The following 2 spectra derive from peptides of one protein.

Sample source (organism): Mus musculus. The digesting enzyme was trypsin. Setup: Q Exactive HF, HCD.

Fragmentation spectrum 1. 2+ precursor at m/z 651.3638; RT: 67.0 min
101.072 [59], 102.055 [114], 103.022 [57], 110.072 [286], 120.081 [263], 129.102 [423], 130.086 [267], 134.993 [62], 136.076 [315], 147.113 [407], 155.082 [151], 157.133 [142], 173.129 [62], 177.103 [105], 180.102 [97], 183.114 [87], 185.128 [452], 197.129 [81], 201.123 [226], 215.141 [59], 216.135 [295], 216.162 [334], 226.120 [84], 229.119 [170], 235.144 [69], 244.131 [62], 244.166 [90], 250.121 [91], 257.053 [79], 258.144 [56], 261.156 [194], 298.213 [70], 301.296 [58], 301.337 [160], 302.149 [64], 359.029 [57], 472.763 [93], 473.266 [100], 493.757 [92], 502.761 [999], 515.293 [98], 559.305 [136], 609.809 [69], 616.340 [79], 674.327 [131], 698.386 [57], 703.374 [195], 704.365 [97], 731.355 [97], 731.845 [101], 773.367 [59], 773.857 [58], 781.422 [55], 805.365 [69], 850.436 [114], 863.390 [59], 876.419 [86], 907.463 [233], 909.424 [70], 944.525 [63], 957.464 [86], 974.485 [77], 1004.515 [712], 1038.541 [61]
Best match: LALPGFSTPRDK
Confidence: 0.99
What each peak is: F immonium = 120.081 | y1-H2O+ = 129.102 | y1-NH3+ = 130.086 | y1+ = 147.113 | PG internal = 155.082 | a2+ = 157.133 | b2+ = 185.128 | y2-H2O+ = 244.131 | b3+ = 298.213 | PGF internal = 302.149 | y9-H2O++ = 493.757 | y9++ = 502.761 | y4+ = 515.293 | y10++ = 559.305 | y5+ = 616.340 | y6+ = 703.374 | y7+ = 850.436 | y8+ = 907.463 | y9+ = 1004.515

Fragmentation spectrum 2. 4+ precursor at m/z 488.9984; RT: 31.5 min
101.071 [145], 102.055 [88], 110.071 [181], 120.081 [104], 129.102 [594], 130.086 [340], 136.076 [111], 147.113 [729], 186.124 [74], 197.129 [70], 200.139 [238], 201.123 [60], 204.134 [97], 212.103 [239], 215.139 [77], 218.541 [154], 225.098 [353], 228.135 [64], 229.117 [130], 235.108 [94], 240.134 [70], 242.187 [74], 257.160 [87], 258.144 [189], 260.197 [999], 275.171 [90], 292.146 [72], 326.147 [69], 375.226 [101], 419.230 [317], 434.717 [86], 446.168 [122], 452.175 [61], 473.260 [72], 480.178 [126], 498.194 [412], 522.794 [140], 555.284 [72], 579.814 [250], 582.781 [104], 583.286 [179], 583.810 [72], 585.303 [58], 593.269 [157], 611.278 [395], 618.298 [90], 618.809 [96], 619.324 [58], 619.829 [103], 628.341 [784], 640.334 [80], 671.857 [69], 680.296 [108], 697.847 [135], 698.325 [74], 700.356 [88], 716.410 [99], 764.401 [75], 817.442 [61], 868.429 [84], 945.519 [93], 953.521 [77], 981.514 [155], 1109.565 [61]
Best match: SHTGDLSPNVQSRDAIQK
Confidence: 0.99
What each peak is: Q immonium = 101.071 | H immonium = 110.071 | y1-H2O+ = 129.102 | y1-NH3+ = 130.086 | y1+ = 147.113 | VQ-CO internal = 200.139 | LS internal = 201.123 | PN internal = 212.103 | b2+ = 225.098 | VQ internal = 228.135 | DL internal = 229.117 | y2-H2O+ = 257.160 | y2-NH3+ = 258.144 | y2+ = 275.171 | b3+ = 326.147 | y11+++ = 419.230 | y8++ = 473.260 | b5+ = 498.194 | y9++ = 522.794 | y10++ = 579.814 | a6+ = 583.286 | b6-H2O+ = 593.269 | b6+ = 611.278 | y11-NH3++ = 619.829 | y11++ = 628.341 | y12++ = 671.857 | b7-H2O+ = 680.296 | y8+ = 945.519

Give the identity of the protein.
Arf-GAP with SH3 domain, ANK repeat and PH domain-containing protein 1 (Asap1, Q9QWY8).

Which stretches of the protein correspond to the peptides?
LALPGFSTPRDK (766-777), SHTGDLSPNVQSRDAIQK (1039-1056).

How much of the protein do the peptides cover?
Coverage = 30/1147 residues = 3%.